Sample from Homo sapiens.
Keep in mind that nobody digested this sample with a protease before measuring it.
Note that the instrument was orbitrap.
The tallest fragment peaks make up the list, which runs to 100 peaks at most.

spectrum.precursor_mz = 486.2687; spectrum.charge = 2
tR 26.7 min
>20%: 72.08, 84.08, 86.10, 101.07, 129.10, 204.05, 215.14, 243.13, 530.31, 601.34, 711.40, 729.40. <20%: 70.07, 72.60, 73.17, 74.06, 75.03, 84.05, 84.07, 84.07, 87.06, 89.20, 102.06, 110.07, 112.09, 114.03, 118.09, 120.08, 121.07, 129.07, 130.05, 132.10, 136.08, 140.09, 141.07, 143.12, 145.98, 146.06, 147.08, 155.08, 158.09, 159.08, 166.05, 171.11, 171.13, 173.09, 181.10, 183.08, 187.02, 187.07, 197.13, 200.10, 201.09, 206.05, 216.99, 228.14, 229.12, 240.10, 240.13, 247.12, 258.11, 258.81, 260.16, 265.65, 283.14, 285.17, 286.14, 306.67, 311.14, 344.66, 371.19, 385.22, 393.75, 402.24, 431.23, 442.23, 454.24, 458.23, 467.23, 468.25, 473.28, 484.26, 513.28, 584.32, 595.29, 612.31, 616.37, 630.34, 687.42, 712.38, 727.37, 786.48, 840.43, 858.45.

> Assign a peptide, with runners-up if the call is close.
  LEQAGARQV	99%

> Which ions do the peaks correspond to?
118.09 y1, 402.24 y3, 473.28 y4, 530.31 y5, 265.65 y5(2+), 601.34 y6, 729.40 y7, 858.45 y8, 243.13 b2, 371.19 b3, 442.23 b4, 228.14 y2-H2O, 229.12 y2-NH3, 385.22 y3-NH3, 513.28 y5-NH3, 712.38 y7-NH3, 840.43 y8-H2O, 215.14 a2, 129.07 int. AG, 200.10 int. QA, 240.10 int. EQ-H2O, 258.11 int. EQ, 285.17 int. RQ, 72.08 V immonium, 84.05 E-H2O immonium, 86.10 L/I immonium, 101.07 Q immonium, 102.06 E immonium, 112.09 R-NH3 immonium

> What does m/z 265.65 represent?
The peak at m/z 265.65 is the ion y5(2+), which here means the last 5 residues (GARQV), charge 2+.